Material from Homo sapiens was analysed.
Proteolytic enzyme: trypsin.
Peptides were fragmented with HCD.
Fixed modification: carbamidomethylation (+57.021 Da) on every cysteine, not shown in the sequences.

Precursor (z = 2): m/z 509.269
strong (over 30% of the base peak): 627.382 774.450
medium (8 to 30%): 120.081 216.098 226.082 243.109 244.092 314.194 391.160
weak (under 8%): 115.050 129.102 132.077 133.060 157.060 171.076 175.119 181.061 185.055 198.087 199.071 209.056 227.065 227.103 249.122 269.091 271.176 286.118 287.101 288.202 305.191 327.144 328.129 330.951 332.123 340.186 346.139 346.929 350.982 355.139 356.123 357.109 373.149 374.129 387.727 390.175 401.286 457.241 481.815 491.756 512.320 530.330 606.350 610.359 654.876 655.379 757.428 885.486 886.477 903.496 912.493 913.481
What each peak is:
* 175.119 = y(1)
* 288.202 = y(2)
* 401.286 = y(3)
* 530.330 = y(4)
* 627.382 = y(5)
* 314.194 = y(5)^2+
* 774.450 = y(6)
* 387.727 = y(6)^2+
* 903.496 = y(7)
* 244.092 = b(2)
* 391.160 = b(3)
* 271.176 = y(2)-NH3
* 512.320 = y(4)-H2O
* 610.359 = y(5)-NH3
* 305.191 = y(5)-H2O^2+
* 757.428 = y(6)-NH3
* 885.486 = y(7)-H2O
* 226.082 = b(2)-H2O
* 227.065 = b(2)-NH3
* 373.149 = b(3)-H2O
* 216.098 = a(2)
* 227.103 = int(PE)
* 340.186 = int(PEI)
* 120.081 = immonium F
Candidates:
* NQ[Deamidated]FPEILR (prob. 75%)
* N[Deamidated]QFPEILR (prob. 25%)
Protein match: Melanoma-associated antigen E1 (MAGEE1, Q9HCI5); Organism: Homo sapiens; Precursor neutral mass: 1016.523 Da